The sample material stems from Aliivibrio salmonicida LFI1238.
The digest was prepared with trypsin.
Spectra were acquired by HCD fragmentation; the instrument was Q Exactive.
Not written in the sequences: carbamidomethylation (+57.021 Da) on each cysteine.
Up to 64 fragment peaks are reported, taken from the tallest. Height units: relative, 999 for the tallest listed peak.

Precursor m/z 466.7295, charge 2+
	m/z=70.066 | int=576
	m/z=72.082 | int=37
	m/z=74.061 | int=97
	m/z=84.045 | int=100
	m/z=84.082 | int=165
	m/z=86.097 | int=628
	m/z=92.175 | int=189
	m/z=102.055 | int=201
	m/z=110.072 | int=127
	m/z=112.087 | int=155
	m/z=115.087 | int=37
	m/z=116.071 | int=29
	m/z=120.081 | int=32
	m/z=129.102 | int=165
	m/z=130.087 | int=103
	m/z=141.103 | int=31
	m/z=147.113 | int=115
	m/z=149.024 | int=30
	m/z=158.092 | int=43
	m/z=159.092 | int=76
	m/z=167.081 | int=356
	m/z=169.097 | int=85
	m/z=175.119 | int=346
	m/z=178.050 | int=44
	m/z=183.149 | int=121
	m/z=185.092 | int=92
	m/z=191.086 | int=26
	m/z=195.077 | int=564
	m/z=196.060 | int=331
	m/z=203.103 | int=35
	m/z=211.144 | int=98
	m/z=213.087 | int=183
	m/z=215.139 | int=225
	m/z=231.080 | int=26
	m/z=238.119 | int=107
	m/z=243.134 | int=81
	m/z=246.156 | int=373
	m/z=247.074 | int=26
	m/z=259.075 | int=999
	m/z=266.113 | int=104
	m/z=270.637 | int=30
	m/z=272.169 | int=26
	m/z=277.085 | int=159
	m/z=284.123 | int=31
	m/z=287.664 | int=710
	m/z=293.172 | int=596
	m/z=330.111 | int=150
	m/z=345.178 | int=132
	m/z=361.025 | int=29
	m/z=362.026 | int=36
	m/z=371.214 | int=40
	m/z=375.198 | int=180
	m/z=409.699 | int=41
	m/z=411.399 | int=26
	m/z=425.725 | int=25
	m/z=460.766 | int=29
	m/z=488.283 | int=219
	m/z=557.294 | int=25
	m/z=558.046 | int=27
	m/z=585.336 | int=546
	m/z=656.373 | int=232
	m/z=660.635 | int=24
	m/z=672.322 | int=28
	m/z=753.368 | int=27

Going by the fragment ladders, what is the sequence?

The precursor at m/z 466.7295, charge 2+, has a neutral mass of 931.444 Da.

y ions, from the C-terminus, starting at water plus a proton (19.018):
y1 175.119: +156.101 = R
y2 246.156: +71.037 = A
y3 375.198: +129.042 = E
y4 488.283: +113.085 = L/I
y5 585.336: +97.053 = P
y6 656.373: +71.037 = A
Step from the final y ion to the whole peptide (MH+): 276.08 = possibly E + M(+15.99)

The steps fix {276.08}APLEAR, where a mass stands for residues that they leave open. Any L could be I.

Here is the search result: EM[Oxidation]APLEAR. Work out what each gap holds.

276.08: EM[Oxidation], 276.078 by calculation
Total: 931.443 Da calculated, 931.444 Da from the precursor.

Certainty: 0.99
Peak identities:
m/z 70.066: immonium P
m/z 84.045: immonium E-18
m/z 86.097: immonium L/I
m/z 102.055: a1
m/z 112.087: immonium R-17
m/z 141.103: internal AP-28
m/z 158.092: y1-17
m/z 169.097: internal AP
m/z 175.119: y1
m/z 183.149: internal PL-28
m/z 211.144: internal PL
m/z 213.087: b2-64
m/z 215.139: internal LE-28
m/z 243.134: internal LE
m/z 246.156: y2
m/z 259.075: b2-18
m/z 277.085: b2
m/z 284.123: b3-64
m/z 293.172: y5^2
m/z 330.111: b3-18
m/z 375.198: y3
m/z 488.283: y4
m/z 585.336: y5
m/z 656.373: y6